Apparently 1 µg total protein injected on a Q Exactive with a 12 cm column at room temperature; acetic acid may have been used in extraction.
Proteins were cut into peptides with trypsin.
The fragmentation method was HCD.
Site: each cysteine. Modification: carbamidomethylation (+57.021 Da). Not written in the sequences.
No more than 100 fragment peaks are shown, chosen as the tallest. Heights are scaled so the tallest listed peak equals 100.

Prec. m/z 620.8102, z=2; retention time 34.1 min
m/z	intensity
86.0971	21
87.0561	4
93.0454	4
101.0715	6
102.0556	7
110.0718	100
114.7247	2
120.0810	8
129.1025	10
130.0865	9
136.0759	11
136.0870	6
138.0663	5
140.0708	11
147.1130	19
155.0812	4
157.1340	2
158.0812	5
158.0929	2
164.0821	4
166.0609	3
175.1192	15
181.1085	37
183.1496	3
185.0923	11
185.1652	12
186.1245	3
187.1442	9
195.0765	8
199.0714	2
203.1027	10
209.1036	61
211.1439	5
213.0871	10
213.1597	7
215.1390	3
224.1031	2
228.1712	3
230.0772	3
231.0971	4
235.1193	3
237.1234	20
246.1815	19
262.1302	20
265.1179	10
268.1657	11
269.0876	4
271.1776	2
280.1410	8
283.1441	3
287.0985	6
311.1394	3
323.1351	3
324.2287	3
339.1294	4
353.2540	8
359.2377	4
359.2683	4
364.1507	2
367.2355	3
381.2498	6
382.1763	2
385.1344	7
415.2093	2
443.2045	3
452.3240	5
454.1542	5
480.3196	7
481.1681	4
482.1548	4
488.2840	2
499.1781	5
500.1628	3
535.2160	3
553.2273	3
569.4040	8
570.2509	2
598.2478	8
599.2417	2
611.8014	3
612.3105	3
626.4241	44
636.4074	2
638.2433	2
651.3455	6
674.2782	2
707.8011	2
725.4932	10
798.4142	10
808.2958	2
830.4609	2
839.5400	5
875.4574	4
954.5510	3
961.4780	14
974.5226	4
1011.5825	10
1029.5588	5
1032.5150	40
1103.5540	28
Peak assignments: 175.1192 [y1]; 359.2377 [y3]; 488.2840 [y4]; 651.3455 [y5]; 798.4142 [y6]; 961.4780 [y7]; 1032.5150 [y8]; 1103.5540 [y9]; 209.1036 [b2]; 280.1410 [b3]; 443.2045 [b4]; 158.0929 [y1-NH3]; 271.1776 [y2-NH3]; 262.1302 [b3-H2O]; 181.1085 [a2]; 415.2093 [a4]; 611.8014 [precursor-H2O^2+]; 283.1441 [int YF-CO]; 311.1394 [int YF]; 364.1507 [int YEA]; 382.1763 [int AYF]; 86.0971 [immonium L/I]; 102.0556 [immonium E]; 110.0718 [immonium H]; 120.0810 [immonium F]; 136.0759 [immonium Y]
Suggested sequence: HAAYFYEAIR
Estimated confidence: 99%
Formula: C59H81N15O15
Mass error: +1.8 ppm
Matched intensity: 47%
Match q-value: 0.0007
Termini: one end was not made by the enzyme
Order not shown by the fragments: A8-I9